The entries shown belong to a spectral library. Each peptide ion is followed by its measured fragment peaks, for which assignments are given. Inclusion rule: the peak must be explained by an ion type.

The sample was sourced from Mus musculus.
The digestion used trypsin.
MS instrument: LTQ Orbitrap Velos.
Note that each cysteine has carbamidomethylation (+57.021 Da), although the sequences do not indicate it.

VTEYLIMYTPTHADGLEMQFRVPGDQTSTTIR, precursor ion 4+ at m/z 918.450
136.076: 21 = imm(Y)
173.129: 29 = a(2)
175.119: 17 = y(1)
183.113: 34 = b(2)-H2O
201.124: 30 = b(2)
217.138: 9 = int(IM-CO)
227.177: 9 = int(LI)
231.098: 18 = int(TE)
245.133: 11 = int(IM)
249.161: 11 = int(YL-CO)
265.118: 17 = int(YT)
267.116: 13 = int(MY-CO)
277.154: 20 = int(YL)
293.114: 23 = int(EY)
295.111: 11 = int(MY)
312.156: 56 = b(3)-H2O
330.166: 28 = b(3)
394.161: 26 = int(TEY)
396.159: 10 = int(MYT)
406.198: 17 = int(EYL)
408.195: 8 = int(IMY)
465.234: 15 = a(4)
493.229: 20 = b(4)
507.244: 22 = int(TEYL)
578.321: 8 = a(5)
588.303: 11 = b(5)-H2O
606.319: 17 = b(5)
787.054: 33 = y(21)(3+)
806.438: 36 = y(7)
853.089: 65 = y(23)(3+)
868.940: 11 = y(15)(2+)
869.448: 17 = y(15)(2+) M+1
886.772: 36 = y(24)(3+)
941.120: 14 = y(25)(3+)
941.462: 32 = y(25)(3+) M+1
984.806: 55 = y(26)(3+)
1018.515: 53 = y(18)(2+)
1022.500: 39 = y(27)(3+)
1060.196: 13 = y(28)(3+)
1075.530: 18 = y(10)
1076.025: 36 = y(19)(2+)
1111.547: 53 = y(20)(2+)
1114.545: 20 = b(9)
1180.079: 27 = y(21)(2+)
1230.602: 21 = y(22)(2+)
1270.623: 13 = y(23)-NH3(2+)
1279.128: 100 = y(23)(2+)
1329.649: 26 = y(24)(2+)
1411.188: 26 = y(25)(2+)
1476.705: 14 = y(26)(2+)
1477.208: 36 = y(26)(2+) M+1
How sure: 99%